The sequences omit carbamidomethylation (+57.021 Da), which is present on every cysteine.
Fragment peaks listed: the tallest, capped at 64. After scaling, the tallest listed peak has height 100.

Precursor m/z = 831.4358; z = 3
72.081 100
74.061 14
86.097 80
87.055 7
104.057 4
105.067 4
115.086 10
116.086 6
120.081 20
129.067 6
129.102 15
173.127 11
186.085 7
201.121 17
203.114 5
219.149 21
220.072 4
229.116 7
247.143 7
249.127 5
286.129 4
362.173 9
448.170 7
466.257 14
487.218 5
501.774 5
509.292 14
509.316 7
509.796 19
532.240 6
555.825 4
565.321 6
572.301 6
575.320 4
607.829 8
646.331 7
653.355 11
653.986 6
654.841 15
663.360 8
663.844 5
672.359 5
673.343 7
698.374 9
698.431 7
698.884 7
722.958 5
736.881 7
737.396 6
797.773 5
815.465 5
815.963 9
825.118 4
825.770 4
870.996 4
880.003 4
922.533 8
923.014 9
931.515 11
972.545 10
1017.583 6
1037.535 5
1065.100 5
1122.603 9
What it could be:
* VETGMLKPGMVVTFAPSGLTTEVK (strong, 90%)
Mods: none
Precursor mass error: -8.4 ppm
Cleavages seen: 6 of 23
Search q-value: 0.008
Neutral mass: 2491.286 Da
Order taken from the database: V1-E2, T3-V11, V12-T13, P16-V23
Peaks accounted for: 72.081 = imm(V), 74.061 = y1²⁺, 86.097 = imm(L/I), 120.081 = imm(F), 129.102 = y1-H2O, 201.121 = a2, 229.116 = b2, 249.127 = int TF, 466.257 = y9²⁺, 501.774 = y10²⁺, 572.301 = b11²⁺, 575.320 = y11²⁺, 663.360 = b13-H2O²⁺, 663.844 = b13-NH3²⁺, 672.359 = b13²⁺, 736.881 = b14-H2O²⁺, 825.770 = precursor-NH3³⁺, 931.515 = y9

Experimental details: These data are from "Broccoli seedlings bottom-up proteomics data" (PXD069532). The material is from Brassica oleracea var. italica. Conditions of this sample: material: seedlings. Proteins were proteolysed with trypsin. Instrument = 6550 iFunnel Q-TOF LC/MS; fragmentation = HCD.